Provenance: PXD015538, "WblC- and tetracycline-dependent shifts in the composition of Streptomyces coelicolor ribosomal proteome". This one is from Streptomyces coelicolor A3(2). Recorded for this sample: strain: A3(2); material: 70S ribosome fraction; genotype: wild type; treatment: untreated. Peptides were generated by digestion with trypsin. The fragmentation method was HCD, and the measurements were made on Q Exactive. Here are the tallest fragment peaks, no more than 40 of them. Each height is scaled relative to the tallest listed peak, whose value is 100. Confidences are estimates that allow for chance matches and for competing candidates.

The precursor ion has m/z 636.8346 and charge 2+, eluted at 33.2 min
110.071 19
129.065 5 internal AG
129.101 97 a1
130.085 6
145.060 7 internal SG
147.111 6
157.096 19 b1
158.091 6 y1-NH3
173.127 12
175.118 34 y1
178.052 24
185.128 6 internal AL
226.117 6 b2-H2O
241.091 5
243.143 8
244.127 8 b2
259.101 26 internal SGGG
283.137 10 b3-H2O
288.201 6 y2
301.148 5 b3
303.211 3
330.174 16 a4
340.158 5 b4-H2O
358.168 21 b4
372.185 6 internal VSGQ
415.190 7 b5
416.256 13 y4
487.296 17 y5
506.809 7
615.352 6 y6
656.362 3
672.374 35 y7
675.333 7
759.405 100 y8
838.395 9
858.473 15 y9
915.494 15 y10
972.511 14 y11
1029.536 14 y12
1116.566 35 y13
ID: [Carbamyl]-ISGGGVSGQAGALR
Match confidence: 90%
Also possible: -
Monoisotopic mass: 1271.6582 Da; Explained intensity: 84%; Bond coverage: 12 of 13; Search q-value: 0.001; Protein match: Small ribosomal subunit protein uS9 (rpsI, Q53875); Protein's organism: Streptomyces coelicolor; Observed mass: 1271.655 Da; Order not shown by the fragments: G11-A12